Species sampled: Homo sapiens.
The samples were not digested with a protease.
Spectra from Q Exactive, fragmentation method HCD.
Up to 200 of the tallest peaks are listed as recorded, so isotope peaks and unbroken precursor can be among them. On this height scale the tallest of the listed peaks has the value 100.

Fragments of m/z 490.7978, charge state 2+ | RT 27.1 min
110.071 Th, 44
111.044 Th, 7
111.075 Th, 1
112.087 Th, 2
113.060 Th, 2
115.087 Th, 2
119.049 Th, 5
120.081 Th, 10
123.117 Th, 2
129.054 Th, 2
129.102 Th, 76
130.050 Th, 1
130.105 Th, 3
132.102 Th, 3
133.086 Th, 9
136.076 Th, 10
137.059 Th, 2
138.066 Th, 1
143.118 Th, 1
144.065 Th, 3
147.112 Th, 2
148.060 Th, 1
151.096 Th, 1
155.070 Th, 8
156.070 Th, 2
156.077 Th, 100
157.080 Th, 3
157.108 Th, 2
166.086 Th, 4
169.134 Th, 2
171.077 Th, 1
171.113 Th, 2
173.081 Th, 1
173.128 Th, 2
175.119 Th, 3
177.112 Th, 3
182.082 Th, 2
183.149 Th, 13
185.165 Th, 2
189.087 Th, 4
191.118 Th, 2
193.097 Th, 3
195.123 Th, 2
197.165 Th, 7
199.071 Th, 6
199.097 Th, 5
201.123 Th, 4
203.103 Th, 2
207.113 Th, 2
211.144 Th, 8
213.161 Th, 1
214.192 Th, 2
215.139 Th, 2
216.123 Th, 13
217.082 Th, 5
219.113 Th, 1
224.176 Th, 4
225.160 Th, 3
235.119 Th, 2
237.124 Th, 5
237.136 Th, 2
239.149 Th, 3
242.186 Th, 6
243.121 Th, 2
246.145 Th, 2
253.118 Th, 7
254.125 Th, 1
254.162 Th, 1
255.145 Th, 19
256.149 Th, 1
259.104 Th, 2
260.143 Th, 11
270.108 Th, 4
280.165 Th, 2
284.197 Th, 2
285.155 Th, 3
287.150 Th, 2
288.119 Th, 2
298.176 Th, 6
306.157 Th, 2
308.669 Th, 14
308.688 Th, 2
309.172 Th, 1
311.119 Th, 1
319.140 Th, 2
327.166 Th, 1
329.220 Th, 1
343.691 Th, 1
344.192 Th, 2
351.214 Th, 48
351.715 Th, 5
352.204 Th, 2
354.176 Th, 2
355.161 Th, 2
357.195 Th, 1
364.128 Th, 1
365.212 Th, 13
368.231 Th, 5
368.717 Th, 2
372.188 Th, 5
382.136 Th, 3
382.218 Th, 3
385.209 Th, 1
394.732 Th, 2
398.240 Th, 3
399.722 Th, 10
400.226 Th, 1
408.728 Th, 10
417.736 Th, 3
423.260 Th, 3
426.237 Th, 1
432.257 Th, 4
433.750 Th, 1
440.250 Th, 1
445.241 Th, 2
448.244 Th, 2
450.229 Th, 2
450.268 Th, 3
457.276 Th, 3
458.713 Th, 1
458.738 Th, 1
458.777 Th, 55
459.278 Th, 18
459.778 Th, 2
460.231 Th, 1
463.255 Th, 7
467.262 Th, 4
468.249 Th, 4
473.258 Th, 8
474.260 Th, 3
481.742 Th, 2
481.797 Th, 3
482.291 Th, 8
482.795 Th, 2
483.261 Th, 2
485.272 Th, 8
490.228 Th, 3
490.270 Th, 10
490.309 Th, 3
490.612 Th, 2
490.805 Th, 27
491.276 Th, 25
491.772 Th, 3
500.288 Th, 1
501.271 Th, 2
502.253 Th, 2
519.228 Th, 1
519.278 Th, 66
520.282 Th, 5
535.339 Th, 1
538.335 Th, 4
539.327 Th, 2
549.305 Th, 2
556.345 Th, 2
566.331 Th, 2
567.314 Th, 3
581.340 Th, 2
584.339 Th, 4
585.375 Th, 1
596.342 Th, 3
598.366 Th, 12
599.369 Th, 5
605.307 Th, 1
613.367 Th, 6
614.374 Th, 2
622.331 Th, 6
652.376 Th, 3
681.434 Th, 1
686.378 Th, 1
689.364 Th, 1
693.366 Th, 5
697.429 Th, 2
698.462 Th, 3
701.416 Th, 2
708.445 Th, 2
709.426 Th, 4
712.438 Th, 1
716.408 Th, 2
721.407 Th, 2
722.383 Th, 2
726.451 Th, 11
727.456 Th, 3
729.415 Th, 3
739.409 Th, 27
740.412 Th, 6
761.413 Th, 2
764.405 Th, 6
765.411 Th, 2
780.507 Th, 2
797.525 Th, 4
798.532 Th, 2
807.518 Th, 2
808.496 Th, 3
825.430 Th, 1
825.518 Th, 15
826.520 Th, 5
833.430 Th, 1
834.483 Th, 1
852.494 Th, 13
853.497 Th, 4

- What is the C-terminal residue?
  Histidine [H].

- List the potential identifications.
  1. KLSNGLLVH [0.99]

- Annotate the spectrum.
  156.077: y(1); 110.071: imm. H; 739.409: y(7); 255.145: y(2); 825.518: b(8); 852.494: y(8); 726.451: b(7); 740.412: y(7) 13C; 613.367: b(6); 242.186: b(2); 372.188: int LSNG; 368.231: y(3); 826.520: b(8) 13C; 797.525: a(8); 224.176: b(2)-H2O; 853.497: y(8) 13C; 709.426: b(7)-NH3; 538.335: y(5); 157.080: y(1) 13C; 727.456: b(7) 13C; 285.155: int NGL; 652.376: y(6); 808.496: b(8)-NH3; 398.240: int NGLL; 596.342: b(6)-NH3; 225.160: b(2)-NH3; 481.797: precursor-H2O++; 214.192: a(2); 722.383: y(7)-NH3; 284.197: int GLL; 483.261: b(5)-NH3; 259.104: int SNG; 237.136: y(2)-H2O; 708.445: b(7)-H2O; 614.374: b(6) 13C; 798.532: a(8) 13C; 111.075: imm. H 13C; 426.237: b(4)-NH3; 329.220: b(3); 500.288: b(5); 834.483: y(8)-H2O; 585.375: a(6); 138.066: y(1)-H2O; 256.149: y(2) 13C

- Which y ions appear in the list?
  y1, y2, y3, y5, y6, y7 and y8.

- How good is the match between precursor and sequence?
  Calc. m/z 490.7980, error -0.4 ppm.

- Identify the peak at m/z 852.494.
  The ion y(8) accounts for m/z 852.494: the last 8 residues (LSNGLLVH), charge 1+.

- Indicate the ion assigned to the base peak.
  Peak at m/z 156.077, assigned y(1): the last residue (H), charge 1+.